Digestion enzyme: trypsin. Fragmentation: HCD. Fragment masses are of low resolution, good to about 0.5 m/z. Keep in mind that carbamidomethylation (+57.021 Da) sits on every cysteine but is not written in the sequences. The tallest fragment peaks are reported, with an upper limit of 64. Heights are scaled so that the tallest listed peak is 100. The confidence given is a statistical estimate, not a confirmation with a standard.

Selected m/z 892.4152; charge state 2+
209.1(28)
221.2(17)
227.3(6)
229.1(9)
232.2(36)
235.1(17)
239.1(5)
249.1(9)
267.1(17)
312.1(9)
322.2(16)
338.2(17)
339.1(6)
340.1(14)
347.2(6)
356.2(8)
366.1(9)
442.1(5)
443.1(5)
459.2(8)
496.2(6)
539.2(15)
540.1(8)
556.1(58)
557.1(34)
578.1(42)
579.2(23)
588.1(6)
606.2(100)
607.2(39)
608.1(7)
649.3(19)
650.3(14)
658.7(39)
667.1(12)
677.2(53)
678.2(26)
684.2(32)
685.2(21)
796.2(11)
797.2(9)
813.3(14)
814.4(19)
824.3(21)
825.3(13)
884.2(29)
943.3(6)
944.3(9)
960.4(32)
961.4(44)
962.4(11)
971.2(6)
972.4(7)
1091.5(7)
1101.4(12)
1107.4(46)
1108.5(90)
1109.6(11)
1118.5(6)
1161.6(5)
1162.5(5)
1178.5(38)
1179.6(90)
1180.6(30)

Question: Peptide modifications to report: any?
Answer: Yes, specifically cyclisation to pyroglutamate on the N-terminus.

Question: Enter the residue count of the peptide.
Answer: Residues: 14.

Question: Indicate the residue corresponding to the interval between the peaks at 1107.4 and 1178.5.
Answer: A residue mass of 71.0, that of alanine (A), matches the observed gap of 71.1.

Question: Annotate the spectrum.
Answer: y2 (322.2), y3 (459.2), y4 (556.1), y5 (684.2), y6 (813.3), y7 (960.4), y8 (1107.4), y9 (1178.5), y10^2+ (658.7), b3 (340.1), b5 (606.2), b6 (677.2), b7 (824.3), b8 (971.2), y3-NH3 (442.1), y4-NH3 (539.2), y9-NH3 (1161.6), b5-H2O (588.1), a3 (312.1), a6 or y10-H2O^2+ (649.3), b5 isotope (607.2), b6 isotope (678.2), b7 isotope (825.3)

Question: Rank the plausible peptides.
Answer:
- [-17.0265]-QEVEHAFFEQPHFR (firm, 99%)

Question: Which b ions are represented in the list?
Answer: b3, b5, b6, b7 and b8.